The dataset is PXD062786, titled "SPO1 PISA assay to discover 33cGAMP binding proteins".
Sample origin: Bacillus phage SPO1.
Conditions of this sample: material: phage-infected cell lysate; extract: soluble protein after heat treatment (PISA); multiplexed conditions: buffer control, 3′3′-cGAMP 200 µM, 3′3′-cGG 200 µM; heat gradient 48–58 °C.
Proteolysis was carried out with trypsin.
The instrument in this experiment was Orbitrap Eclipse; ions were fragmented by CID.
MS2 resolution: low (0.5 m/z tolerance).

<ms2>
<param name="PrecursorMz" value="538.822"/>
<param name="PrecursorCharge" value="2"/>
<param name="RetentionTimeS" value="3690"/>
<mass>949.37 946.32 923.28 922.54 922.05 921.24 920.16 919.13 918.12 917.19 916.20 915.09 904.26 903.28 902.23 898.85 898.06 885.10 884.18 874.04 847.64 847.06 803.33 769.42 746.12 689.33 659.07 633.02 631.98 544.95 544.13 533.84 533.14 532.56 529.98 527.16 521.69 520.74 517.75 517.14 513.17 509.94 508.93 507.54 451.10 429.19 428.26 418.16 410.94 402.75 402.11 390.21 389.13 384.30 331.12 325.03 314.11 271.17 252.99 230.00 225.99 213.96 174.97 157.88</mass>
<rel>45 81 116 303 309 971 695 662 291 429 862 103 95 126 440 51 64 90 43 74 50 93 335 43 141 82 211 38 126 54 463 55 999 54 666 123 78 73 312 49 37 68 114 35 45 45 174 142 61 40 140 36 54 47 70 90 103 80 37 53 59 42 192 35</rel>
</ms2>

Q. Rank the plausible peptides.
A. [TMTpro]-LDVNGVR
Posterior probability: 0.99

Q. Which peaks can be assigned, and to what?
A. y1-NH3 (157.88) | y1 (174.97) | y3-NH3 (314.11) | y3 (331.12) | b1 (418.16) | y5-NH3 (527.16) | parent-H2O++ (529.98) | b2 (533.14) | y5 (544.13) | y5 M+1 (544.95) | y6 (659.07) | b4 (746.12) | b5 (803.33) | b6 (902.23) | b6 M+1 (903.28)

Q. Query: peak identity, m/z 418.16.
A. mz=418.16; ion=b1; description=the first residue (L), charge 1+